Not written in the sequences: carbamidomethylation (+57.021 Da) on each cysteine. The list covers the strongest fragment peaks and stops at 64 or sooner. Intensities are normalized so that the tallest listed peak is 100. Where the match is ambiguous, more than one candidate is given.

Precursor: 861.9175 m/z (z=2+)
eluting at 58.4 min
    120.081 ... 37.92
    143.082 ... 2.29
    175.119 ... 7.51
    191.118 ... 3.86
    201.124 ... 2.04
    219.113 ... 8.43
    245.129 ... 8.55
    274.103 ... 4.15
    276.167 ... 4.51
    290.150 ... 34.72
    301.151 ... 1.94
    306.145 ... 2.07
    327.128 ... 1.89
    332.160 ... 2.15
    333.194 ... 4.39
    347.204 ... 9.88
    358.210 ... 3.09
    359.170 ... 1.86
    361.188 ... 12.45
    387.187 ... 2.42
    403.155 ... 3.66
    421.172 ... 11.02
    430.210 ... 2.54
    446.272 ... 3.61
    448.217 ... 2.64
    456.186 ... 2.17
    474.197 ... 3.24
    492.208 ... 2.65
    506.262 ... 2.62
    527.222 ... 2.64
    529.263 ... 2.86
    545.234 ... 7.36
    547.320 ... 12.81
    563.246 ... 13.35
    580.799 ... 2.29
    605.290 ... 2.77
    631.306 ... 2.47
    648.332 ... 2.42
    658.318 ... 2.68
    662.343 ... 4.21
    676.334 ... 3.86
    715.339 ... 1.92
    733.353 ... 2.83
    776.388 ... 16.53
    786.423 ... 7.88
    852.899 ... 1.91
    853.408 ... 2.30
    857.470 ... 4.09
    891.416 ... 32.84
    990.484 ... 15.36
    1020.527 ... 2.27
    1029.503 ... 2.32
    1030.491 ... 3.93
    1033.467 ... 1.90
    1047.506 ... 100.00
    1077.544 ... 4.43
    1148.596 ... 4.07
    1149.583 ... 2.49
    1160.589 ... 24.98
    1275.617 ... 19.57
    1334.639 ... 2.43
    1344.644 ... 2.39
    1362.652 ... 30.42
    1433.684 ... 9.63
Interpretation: AAFASDIGVDNDTVATR
ID confidence: very high, 99%
Close rivals: nothing close
Modified residues: none
Molecular formula: C72H115N21O28
Share of listed intensity explained: 85%
Residues the ladder does not order: none
Fragment annotation: [(175.119, "y1"), (276.167, "y2"), (347.204, "y3"), (446.272, "y4"), (547.320, "y5"), (662.343, "y6"), (776.388, "y7"), (891.416, "y8"), (990.484, "y9"), (1047.506, "y10"), (1160.589, "y11"), (580.799, "y11++"), (1275.617, "y12"), (1362.652, "y13"), (1433.684, "y14"), (143.082, "b2"), (290.150, "b3"), (361.188, "b4"), (448.217, "b5"), (563.246, "b6"), (676.334, "b7"), (733.353, "b8"), (1029.503, "y10-H2O"), (1344.644, "y13-H2O"), (430.210, "b5-H2O"), (545.234, "b6-H2O"), (658.318, "b7-H2O"), (715.339, "b8-H2O"), (333.194, "a4"), (648.332, "a7"), (853.408, "p-NH3++"), (191.118, "int. AF-CO"), (201.124, "int. TV"), (219.113, "int. AF"), (274.103, "int. ASD"), (306.145, "int. FAS"), (387.187, "int. ASDI"), (421.172, "int. FASD"), (120.081, "imm F")]

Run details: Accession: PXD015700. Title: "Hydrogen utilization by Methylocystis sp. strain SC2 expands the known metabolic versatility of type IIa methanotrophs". organism=Methylocystis hydrogenophila. Experimental condition: strain: SC2; material: cells. The digest was prepared with trypsin. The measurements were made on Q Exactive.